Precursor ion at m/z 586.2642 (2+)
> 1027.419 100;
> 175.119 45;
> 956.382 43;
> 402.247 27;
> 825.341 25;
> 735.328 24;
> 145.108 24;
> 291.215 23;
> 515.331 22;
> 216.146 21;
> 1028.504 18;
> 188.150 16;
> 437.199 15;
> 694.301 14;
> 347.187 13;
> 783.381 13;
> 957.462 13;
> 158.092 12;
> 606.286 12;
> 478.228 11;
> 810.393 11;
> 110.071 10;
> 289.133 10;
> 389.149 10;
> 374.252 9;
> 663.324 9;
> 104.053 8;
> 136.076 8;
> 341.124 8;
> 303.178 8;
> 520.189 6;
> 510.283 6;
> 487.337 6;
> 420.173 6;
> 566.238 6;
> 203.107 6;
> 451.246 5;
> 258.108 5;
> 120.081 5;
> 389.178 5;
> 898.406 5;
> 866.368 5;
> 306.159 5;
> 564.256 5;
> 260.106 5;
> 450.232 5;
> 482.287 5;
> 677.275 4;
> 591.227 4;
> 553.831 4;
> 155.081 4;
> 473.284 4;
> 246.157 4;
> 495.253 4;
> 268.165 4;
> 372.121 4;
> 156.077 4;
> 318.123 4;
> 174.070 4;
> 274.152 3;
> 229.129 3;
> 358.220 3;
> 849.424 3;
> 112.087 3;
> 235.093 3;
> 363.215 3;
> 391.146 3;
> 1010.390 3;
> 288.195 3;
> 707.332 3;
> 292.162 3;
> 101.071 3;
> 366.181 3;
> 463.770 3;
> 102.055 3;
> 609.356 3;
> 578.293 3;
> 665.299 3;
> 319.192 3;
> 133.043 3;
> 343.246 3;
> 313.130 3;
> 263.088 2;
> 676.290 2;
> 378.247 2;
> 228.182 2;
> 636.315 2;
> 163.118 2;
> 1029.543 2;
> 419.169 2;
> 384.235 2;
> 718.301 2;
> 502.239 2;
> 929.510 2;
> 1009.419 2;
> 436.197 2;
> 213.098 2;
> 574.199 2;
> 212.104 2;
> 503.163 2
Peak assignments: 175.119: y1, 306.159: y2, 437.199: y3, 566.238: y4, 694.301: y5, 825.341: y6, 956.382: y7, 216.146: b1, 347.187: b2, 478.228: b3, 606.286: b4, 735.328: b5, 866.368: b6, 158.092: y1-NH3, 289.133: y2-NH3, 420.173: y3-NH3, 676.290: y5-H2O, 677.275: y5-NH3, 718.301: b5-NH3, 188.150: a1, 319.192: a2, 450.232: a3, 578.293: a4, 707.332: a5, 389.149: internal-MQE, 391.146: internal-MMQ, 520.189: internal-MMQE, 101.071: imm. Q, 102.055: imm. E, 104.053: imm. M, 112.087: imm. R-NH3, 145.108: whole tag
Sequences that fit:
  [+144.1021]-AMMQEMMR 99%
Mods: an iTRAQ 4-plex tag on the N-terminus
Formula: C43[13C]3H82N13[15N]O13S4
Matched intensity: 44%
Backbone bonds with an ion: 7 of 7
Observed mass: 1170.514 Da
Peptide ends: one end was not made by the enzyme
Residues whose order the peaks leave open: none

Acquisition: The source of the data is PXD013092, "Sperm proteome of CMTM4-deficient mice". The sample is from Mus musculus. Digested with trypsin. Mass spectrometer used: Q Exactive.